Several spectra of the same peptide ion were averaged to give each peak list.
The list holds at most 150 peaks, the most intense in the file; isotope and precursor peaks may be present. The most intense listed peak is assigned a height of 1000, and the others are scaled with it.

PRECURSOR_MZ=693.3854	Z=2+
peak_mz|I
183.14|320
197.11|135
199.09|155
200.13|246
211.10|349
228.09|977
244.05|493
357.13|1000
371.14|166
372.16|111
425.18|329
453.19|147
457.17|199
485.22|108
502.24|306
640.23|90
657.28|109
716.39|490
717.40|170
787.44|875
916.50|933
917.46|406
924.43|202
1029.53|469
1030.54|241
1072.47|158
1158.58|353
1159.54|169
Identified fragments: 502.24 = y(4); 716.39 = y(6); 787.44 = y(7); 916.50 = y(8); 1029.53 = y(9); 1158.58 = y(10); 228.09 = b(2); 357.13 = b(3); 371.14 = y(3)-NH3; 485.22 = y(4)-NH3; 211.10 = b(2)-NH3; 453.19 = b(4)-NH3; 200.13 = a(2); 717.40 = y(6) isotope; 917.46 = y(8) isotope; 1030.54 = y(9) isotope; 1159.54 = y(10) isotope
Call: LNELEAITNQIK
Posterior probability: 99%
PTMs: none | Molecular formula: C60H104N16O21 | Calculated mass: 1384.7562 Da | Bond coverage: 6 of 11

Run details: The sample was obtained from Zea mays. Precursor fragmentation: HCD. The fragment scans are low resolution (about ±0.5 m/z).